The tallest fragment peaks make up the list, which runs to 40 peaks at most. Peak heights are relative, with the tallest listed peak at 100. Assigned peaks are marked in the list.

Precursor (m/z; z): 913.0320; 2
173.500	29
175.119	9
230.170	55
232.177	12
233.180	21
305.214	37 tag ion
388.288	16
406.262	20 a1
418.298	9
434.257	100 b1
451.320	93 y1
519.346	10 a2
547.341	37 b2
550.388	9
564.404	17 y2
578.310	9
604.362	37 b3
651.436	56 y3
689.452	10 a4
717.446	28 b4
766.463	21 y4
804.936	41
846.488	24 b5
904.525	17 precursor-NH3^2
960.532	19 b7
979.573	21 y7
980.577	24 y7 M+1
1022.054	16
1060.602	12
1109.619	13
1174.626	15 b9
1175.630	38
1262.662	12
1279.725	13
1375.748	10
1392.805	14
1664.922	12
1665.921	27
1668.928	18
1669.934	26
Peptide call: (tmtpro)-ELGLEGGVDSLK(tmtpro), secure
Molecular formula: C68[13C]14H139N15[15N]4O26
Mass error: +0.3 ppm
Matched intensity: 58%
Protein: DnaJ heat shock protein family (Hsp40) member C9 (Dnajc9, A0ABK0KXH0)
Taxon: Rattus norvegicus
Stretches of unproven order: none

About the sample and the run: The sample was prepared from Rattus norvegicus. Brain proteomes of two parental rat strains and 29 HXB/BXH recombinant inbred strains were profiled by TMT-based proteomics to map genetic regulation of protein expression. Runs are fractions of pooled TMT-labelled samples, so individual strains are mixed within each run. Cleaved with trypsin. Fragment spectra were generated by HCD and measured on Orbitrap Fusion.